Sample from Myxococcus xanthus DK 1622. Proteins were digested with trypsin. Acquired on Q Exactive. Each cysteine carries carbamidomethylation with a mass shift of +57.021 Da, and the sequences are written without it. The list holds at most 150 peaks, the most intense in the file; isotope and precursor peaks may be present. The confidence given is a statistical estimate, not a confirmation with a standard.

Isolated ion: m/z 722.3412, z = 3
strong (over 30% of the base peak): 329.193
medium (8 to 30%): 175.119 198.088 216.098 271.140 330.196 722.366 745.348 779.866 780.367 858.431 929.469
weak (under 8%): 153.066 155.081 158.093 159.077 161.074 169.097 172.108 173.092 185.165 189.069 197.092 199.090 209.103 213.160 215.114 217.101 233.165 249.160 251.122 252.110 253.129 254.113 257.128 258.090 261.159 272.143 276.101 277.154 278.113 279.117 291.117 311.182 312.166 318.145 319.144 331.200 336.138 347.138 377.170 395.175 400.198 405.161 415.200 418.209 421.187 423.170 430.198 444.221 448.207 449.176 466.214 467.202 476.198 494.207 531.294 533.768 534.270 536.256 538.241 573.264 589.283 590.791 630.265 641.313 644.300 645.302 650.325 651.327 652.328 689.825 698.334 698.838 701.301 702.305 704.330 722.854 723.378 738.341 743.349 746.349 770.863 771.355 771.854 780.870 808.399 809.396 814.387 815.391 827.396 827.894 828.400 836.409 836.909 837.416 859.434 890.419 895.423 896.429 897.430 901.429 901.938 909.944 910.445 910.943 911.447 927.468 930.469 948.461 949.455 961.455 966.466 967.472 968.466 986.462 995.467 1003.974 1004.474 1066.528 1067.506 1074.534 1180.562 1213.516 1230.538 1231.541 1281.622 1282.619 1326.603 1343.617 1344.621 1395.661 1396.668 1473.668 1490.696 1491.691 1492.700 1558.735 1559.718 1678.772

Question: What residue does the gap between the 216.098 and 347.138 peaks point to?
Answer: The gap comes to 131.040. The residue that fits is methionine (M), residue mass 131.040.

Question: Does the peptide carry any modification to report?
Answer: No.

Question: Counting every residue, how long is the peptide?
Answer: It contains 20 residues.

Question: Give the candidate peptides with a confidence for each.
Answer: ASGMFLYNTNHALTAEDPGR
Est. probability: 99%
Close rivals: -

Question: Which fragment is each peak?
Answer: 155.081 = PG internal, 158.093 = y1-17, 159.077 = b2, 161.074 = GM-28 internal, 173.092 = TA internal, 175.119 = y1, 189.069 = GM internal, 198.088 = b3-18, 199.090 = b3-18+i, 209.103 = HA internal, 215.114 = y2-17, 216.098 = b3, 217.101 = b3+i, 233.165 = FL-28 internal, 249.160 = LY-28 internal, 251.122 = MF-28 internal, 252.110 = NH internal, 258.090 = SGM-18 internal, 261.159 = FL internal, 276.101 = SGM internal, 277.154 = LY internal, 278.113 = YN internal, 279.117 = MF internal, 311.182 = y3-18, 312.166 = y3-17, 319.144 = a4, 329.193 = y3, 330.196 = y3+i, 331.200 = y3+2i, 336.138 = GMF internal, 347.138 = b4, 423.170 = SGMF internal, 444.221 = y4, 466.214 = a5, 467.202 = NTNH internal, 476.198 = b5-18, 494.207 = b5, 533.768 = y10^2, 534.270 = y10^2+i, 573.264 = y5, 589.283 = b6-18, 590.791 = y11^2, 641.313 = y12^2, 644.300 = y6, 645.302 = y6+i, 689.825 = y13-17^2, 698.334 = y13^2, 698.838 = y13^2+i, 745.348 = y7, 746.349 = y7+i, 770.863 = y14-18^2, 771.355 = y14-17^2, 771.854 = y14-17^2+i, 779.866 = y14^2, 780.367 = y14^2+i, 780.870 = y14^2+2i, 827.396 = y15-18^2, 827.894 = y15-17^2, 828.400 = y15-17^2+i, 836.409 = y15^2, 836.909 = y15^2+i, 837.416 = y15^2+2i, 858.431 = y8, 859.434 = y8+i, 901.429 = y16-17^2, 901.938 = y16-17^2+i, 909.944 = y16^2, 910.445 = y16^2+i, 910.943 = y16^2+2i, 911.447 = y16^2+3i, 929.469 = y9, 930.469 = y9+i, 966.466 = y17-18^2, 995.467 = y18-17^2, 1003.974 = y18^2, 1004.474 = y18^2+i, 1066.528 = y10, 1180.562 = y11, 1281.622 = y12, 1282.619 = y12+i, 1395.661 = y13, 1396.668 = y13+i, 1558.735 = y14